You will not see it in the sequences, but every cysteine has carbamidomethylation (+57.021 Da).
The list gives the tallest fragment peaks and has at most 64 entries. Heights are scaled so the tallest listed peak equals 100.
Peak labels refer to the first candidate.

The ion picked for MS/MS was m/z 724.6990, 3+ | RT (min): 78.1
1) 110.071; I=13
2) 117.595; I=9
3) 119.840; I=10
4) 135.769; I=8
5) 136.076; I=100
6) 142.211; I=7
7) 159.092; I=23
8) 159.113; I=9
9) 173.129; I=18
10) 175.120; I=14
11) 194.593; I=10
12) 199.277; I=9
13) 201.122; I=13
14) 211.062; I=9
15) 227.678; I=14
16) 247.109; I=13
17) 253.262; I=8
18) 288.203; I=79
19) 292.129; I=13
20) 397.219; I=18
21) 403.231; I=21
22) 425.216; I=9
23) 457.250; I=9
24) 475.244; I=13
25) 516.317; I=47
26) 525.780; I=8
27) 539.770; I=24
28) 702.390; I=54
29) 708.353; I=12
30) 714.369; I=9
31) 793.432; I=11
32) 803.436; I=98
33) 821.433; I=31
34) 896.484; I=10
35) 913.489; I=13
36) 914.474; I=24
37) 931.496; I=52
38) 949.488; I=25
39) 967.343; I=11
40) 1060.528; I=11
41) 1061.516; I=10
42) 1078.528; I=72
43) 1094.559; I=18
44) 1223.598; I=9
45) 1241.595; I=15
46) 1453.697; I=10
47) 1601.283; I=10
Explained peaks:
ion	m/z
Imm-Y	136.076
y6+	803.436
y2+	288.203
b9+	1078.528
y5+	702.390
y7+	931.496
y4+	516.317
b7+	821.433
b8+	949.488
y7-NH3+	914.474
b9++	539.770
Imm-W	159.092
y3+	403.231
y8+	1094.559
a2+	173.129
a4+	397.219
b10+	1241.595
y1+	175.120
y7-H2O+	913.489
int(YQ)	292.129
Imm-H	110.071
b2+	201.122
b8++	475.244
b6+	708.353
a7+	793.432
b9-H2O+	1060.528
b9-NH3+	1061.516
b12-NH3+	1453.697
y9+	1223.598
y7-H2O++	457.250
b4+	425.216
Top candidate: SLSHPWLQEYQTWLDLR
Estimated probability: 0.99
PTMs: none | Calculated monoisotopic mass: 2171.0800 Da | Error: -2.2 ppm | Backbone bonds with an ion: 13 of 16 | Order not fixed by the main ion series: S1-L2, S3-H4, P5-W6

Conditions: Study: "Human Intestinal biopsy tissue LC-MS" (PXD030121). This sample is of Homo sapiens origin. Proteomic analysis of colon biopsy tissue from ulcerative colitis patients, comparing responders and non-responders to infliximab, and severe versus mild disease without infliximab history. The aim is to identify candidate drug targets and predictors of non-response to infliximab. Sample details: material: colon biopsy tissue; clinical group: severe ulcerative colitis; treatment: none (no infliximab history). Protease for the digest: trypsin. The peptide ions were fragmented by HCD; the mass spectrometer was Orbitrap Exploris 480.